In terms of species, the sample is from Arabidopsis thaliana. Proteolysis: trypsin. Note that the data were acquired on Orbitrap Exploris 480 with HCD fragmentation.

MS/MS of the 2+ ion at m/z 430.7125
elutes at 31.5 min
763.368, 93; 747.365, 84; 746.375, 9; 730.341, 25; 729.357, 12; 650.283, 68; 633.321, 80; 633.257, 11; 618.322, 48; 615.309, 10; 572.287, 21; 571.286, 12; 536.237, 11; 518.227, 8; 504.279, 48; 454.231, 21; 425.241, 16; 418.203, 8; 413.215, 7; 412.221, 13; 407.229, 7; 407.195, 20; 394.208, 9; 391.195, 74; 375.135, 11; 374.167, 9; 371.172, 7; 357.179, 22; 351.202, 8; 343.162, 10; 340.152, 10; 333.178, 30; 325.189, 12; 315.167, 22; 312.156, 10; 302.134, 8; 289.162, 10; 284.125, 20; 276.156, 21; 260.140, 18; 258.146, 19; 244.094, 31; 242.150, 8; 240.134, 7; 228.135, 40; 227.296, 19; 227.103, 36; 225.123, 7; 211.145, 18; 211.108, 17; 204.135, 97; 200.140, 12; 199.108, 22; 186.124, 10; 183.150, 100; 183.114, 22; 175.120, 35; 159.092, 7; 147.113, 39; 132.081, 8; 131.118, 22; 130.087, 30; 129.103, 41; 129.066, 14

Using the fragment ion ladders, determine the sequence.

The neutral mass of the precursor (m/z 430.7125, 2+) is 859.410 Da.

Starting from water plus a proton (19.018), the y series reads from the C-terminus:
y1 147.113: +128.095 = K
y2 276.156: +129.043 = E
y3 407.195: +131.039 = M
y4 536.237: +129.042 = E
y5 650.283: +114.046 = N
y6 763.368: +113.085 = L/I
What is left from the last y ion to MH+: 97.05 = P

b series | from N-terminus | start H+ (1.007):
b2 211.145: +210.138 = a gap that may be L/I + P (this step gives no order)
b3 325.189: +114.044 = N
b4 454.231: +129.042 = E
Delta mass, final b ion to full peptide (MH+ minus water): 388.18 = an unassigned stretch

Matched peptide: PLNEMEK. Calculated mass: 859.411 Da. Caveat: nothing in these steps tells L from I.

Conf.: 99%
Peak assignments: 147.113 [y1], 276.156 [y2], 407.195 [y3], 536.237 [y4], 650.283 [y5], 763.368 [y6], 211.145 [b2], 325.189 [b3], 454.231 [b4], 129.103 [y1-H2O], 130.087 [y1-NH3], 258.146 [y2-H2O], 518.227 [y4-H2O], 633.257 [y5-NH3], 183.150 [a2], 357.179 [int LNE], 375.135 [int NEM]